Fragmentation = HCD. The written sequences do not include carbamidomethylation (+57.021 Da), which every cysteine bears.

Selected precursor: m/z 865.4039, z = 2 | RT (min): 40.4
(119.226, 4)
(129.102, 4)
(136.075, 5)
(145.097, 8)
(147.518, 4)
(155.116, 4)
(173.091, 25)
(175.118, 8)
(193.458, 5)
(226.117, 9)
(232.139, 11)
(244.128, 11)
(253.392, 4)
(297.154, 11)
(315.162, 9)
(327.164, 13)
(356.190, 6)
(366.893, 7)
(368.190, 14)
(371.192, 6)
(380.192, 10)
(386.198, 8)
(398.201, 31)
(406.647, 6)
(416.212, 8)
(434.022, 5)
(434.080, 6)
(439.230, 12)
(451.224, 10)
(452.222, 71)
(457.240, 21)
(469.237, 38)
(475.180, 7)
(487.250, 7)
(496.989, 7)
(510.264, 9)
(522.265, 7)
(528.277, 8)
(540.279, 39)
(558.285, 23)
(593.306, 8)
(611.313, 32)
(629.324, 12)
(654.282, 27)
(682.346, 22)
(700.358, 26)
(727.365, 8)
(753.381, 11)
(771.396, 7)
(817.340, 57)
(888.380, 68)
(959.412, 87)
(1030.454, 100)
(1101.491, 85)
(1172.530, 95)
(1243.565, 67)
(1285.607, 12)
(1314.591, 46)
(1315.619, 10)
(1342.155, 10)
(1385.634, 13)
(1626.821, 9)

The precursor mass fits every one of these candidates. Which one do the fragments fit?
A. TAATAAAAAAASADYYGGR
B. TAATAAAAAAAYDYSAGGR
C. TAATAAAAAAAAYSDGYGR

C fits best. b and y ions with a match: 19 for A, 18 for B and 21 for C.

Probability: 99%
Explained peaks: y10 (1030.454), y12 (1172.530), y9 (959.412), y11 (1101.491), y4 (452.222), y8 (888.380), y13 (1243.565), y7 (817.340), y14 (1314.591), b7-H2O (540.279), b6-H2O (469.237), b8-H2O (611.313), b5-H2O (398.201), y6 (654.282), b9 (700.358), b2 (173.091), b7 (558.285), b9-H2O (682.346), b4-H2O (327.164), y15 (1385.634), b8 (629.324), b3 (244.128), y2 (232.139), b10-H2O (753.381), b3-H2O (226.117), internal AATA (315.162), y1 (175.118), a2 (145.097), b5 (416.212), b10 (771.396), b6 (487.250), imm(Y) (136.075)